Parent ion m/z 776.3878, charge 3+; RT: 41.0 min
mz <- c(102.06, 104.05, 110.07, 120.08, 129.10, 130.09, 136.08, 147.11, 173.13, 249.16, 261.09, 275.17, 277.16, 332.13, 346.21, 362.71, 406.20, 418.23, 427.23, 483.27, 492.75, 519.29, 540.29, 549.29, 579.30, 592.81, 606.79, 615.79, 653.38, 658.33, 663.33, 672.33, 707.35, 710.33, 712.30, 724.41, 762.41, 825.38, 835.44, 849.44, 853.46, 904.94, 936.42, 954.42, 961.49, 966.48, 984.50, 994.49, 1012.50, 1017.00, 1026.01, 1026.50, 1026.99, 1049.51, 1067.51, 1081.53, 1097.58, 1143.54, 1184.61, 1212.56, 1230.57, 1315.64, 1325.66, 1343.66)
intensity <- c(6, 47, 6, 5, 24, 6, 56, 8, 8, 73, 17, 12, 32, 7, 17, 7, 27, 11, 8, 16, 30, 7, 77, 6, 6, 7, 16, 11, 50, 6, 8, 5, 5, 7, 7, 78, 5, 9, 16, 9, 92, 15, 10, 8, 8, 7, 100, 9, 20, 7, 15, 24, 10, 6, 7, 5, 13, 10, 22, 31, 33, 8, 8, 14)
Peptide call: YIELKDSYMSIMEALGHAGAK
Probability correct: 99%
Theoretical neutral mass: 2326.1337 Da
Precursor error: +3.4 ppm
Share of listed intensity explained: 90%
Bond coverage: 17 of 20
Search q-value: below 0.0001
Protein: CTP synthase (pyrG, Q6LYU4)
Order taken from the database: Y1-I2, K5-D6, G19-A20
Peak identities:
mz,ion
102.06,Imm-E
104.05,Imm-M
110.07,Imm-H
129.10,y1-H2O
130.09,y1-NH3
136.08,Imm-Y
147.11,y1
249.16,a2
261.09,internal-ME
275.17,y3
277.16,b2
346.21,y4
362.71,y8++
406.20,b3
418.23,y9-H2O++
427.23,y9++
483.27,y5
492.75,y10++
519.29,b4
540.29,y6
549.29,y11++
592.81,y12++
606.79,b10-H2O++
615.79,b10++
653.38,y7
658.33,y13++
663.33,b11-H2O++
672.33,b11++
724.41,y8
762.41,b6
835.44,y9-H2O
849.44,b7
853.46,y9
904.94,y17++
961.49,y18++
966.48,y10-H2O
984.50,y10
994.49,b8-H2O
1012.50,b8
1017.00,y19-H2O++
1026.01,y19++
1026.99,b18++
1097.58,y11
1143.54,b9
1184.61,y12
1212.56,b10-H2O
1230.57,b10
1315.64,y13
1343.66,b11

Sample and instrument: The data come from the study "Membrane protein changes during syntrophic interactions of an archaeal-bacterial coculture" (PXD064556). The study's record names Nitratidesulfovibrio vulgaris str. Hildenborough and Methanococcus maripaludis S2. Recorded for this sample: treatment: monoculture; material: whole cells; medium: CCMA medium, anaerobic, 37 °C; time: stationary phase. Proteins were proteolysed with trypsin. Instrument: Orbitrap Exploris 480; fragmentation: HCD.